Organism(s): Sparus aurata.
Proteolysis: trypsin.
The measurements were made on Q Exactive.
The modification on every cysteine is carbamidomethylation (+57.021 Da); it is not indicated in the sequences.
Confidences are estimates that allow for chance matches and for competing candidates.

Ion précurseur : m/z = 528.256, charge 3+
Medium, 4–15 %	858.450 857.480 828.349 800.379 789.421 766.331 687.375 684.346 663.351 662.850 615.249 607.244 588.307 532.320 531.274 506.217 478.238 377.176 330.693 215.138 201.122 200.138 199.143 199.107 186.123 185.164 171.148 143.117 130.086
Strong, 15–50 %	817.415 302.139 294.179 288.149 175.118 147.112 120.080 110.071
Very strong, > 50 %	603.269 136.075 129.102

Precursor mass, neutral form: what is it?
1581.746 Da. Working: subtract the proton mass 1.00728 from the m/z, then multiply by 3.

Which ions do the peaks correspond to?
y1 +R (175.118), y3 +SD (377.176), y4 +E (506.217), y5 +P (603.269), y5++ (302.139), y6 +Y (766.331), b4 (478.238), b5++ +P (288.149), b7 +IE (817.415), a7 (789.421), immonium Y (136.075)

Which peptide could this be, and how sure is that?
ASRYPIEYPESDR
Probability: 0.99